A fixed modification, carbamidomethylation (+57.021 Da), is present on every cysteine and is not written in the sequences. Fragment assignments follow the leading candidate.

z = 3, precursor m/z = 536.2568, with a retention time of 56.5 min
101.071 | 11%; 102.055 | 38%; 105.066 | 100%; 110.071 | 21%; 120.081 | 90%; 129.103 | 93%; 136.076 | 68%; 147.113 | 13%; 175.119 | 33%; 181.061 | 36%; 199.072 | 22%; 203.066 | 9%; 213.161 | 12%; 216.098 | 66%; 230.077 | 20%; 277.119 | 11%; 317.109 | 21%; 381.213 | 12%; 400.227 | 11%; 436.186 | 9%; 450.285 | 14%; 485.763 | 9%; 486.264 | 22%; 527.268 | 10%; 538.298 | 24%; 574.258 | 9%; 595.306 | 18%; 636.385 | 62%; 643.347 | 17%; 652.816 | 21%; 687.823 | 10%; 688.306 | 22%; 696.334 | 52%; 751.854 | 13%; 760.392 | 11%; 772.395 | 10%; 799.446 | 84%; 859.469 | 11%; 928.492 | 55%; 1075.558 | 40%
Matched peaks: no assignments
First choice: unassigned
Observed mass: 1605.749 Da

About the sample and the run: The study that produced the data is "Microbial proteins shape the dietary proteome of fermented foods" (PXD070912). enzyme=trypsin. The mass spectrometer used was Orbitrap Exploris 480, with HCD as the fragmentation method.